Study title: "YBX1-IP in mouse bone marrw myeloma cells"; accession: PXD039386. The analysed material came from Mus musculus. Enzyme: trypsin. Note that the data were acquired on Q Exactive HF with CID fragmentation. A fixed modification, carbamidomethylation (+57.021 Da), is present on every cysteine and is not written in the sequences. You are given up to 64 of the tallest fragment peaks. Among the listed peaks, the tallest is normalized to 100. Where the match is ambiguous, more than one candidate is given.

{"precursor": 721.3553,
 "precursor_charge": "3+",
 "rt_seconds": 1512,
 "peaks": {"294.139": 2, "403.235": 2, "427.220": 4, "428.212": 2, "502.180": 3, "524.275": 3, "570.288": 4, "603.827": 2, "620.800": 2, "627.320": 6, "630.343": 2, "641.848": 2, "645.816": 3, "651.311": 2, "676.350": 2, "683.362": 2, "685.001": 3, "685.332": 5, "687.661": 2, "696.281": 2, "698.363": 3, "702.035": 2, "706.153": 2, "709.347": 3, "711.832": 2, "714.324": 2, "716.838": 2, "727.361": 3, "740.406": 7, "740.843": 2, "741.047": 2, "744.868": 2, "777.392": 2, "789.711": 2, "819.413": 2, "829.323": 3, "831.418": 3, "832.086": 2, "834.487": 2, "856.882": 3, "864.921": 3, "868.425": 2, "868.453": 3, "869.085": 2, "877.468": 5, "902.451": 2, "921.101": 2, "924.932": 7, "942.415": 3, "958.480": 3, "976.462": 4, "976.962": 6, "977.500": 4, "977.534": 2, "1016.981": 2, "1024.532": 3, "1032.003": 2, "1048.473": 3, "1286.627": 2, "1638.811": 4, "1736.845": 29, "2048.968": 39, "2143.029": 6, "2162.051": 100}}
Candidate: LPTDPSSDEPVFHISHIDR, probability 99%
Modifications: none | Explained intensity: 56% | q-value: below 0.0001 | Stretches of unproven order: T3-D4, S6-E9, P10-V11, S15-H16, I17-R19
Fragment matches:
403.24,y3
427.22,b4
524.28,b5
627.32,y5
651.31,y17^3
711.83,b13^2
740.41,y6
868.43,y15^2
877.47,y7
942.42,b9
976.46,y17^2
976.96,y17^2+i
1024.53,y8
1638.81,y14
2048.97,y18
2162.05,precursor